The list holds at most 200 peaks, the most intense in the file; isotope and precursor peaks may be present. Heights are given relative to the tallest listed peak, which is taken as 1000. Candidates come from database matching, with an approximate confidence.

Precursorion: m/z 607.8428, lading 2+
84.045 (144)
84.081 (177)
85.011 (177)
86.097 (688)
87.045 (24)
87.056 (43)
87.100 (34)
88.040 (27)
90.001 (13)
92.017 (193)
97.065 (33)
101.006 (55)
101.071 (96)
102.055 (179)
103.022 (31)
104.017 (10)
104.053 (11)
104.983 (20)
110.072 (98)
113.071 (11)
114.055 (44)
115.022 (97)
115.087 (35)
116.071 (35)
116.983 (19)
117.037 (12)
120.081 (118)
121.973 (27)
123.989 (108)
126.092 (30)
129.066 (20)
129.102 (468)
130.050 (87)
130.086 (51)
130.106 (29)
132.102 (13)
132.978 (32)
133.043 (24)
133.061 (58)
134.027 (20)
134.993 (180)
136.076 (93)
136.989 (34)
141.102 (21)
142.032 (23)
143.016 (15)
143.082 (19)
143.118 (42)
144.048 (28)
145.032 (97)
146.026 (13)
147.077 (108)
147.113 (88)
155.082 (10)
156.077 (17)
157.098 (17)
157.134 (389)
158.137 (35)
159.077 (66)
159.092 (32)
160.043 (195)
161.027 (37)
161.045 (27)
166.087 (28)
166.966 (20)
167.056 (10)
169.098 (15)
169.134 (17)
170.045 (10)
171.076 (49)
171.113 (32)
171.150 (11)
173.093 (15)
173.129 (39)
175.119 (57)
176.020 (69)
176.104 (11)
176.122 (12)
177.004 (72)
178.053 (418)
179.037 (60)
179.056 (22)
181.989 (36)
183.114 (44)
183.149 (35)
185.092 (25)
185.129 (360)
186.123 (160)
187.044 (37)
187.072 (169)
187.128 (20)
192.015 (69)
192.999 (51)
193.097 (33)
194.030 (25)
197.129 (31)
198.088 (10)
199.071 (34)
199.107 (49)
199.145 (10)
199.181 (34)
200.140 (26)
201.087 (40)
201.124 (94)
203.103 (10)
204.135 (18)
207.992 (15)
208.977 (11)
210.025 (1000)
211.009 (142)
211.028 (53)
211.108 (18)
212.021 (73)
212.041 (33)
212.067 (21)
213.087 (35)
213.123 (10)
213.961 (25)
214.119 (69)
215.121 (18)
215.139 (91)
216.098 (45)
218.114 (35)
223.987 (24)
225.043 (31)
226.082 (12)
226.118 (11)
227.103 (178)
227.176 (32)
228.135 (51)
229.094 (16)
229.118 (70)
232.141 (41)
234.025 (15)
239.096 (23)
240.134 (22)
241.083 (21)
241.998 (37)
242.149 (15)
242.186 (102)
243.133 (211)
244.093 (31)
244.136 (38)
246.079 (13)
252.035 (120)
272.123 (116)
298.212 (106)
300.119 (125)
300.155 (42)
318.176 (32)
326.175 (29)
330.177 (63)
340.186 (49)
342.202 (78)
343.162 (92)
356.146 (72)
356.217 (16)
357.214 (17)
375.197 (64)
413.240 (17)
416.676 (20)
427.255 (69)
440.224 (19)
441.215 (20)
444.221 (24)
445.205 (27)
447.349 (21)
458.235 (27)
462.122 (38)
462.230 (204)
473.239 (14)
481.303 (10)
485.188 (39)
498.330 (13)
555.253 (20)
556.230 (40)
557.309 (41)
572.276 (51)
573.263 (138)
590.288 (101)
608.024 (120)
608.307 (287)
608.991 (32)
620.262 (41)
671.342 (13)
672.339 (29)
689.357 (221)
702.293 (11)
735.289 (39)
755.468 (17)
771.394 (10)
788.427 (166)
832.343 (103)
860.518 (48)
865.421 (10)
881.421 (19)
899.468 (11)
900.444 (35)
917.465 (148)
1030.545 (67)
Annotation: [(133.06, "y1"), (318.18, "y3"), (375.20, "y4"), (462.23, "y5"), (590.29, "y6"), (689.36, "y7"), (788.43, "y8"), (917.47, "y9"), (1030.55, "y10"), (185.13, "b2"), (298.21, "b3"), (427.26, "b4"), (444.22, "y5-H2O"), (445.21, "y5-NH3"), (572.28, "y6-H2O"), (573.26, "y6-NH3"), (671.34, "y7-H2O"), (672.34, "y7-NH3"), (771.39, "y8-NH3"), (899.47, "y9-H2O"), (900.44, "y9-NH3"), (157.13, "a2"), (330.18, "SGGK internal"), (342.20, "LEV internal"), (356.22, "LLE internal"), (84.05, "imm. E-H2O"), (84.08, "imm. K-NH3"), (86.10, "imm. L/I"), (87.06, "imm. N"), (101.07, "imm. Q"), (102.06, "imm. E"), (87.10, "imm. L/I M+1"), (158.14, "a2 M+1")]
Leading candidate: ALLEVVQSGGKN [0.99]
Modifications: none
Molecular formula: C52H91N15O18
Error: +3.6 ppm
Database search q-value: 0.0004

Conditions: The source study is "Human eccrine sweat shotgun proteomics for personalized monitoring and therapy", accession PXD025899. The sample was prepared from Homo sapiens. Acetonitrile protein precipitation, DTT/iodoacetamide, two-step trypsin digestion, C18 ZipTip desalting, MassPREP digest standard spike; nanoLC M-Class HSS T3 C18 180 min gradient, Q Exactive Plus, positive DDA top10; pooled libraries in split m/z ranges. Conditions of this sample: material: eccrine sweat; clinical group: healthy. The digestion used trypsin. Mass spectrometer used: Q Exactive Plus. Fragments with a clear isotope pattern were recalculated as singly charged ions.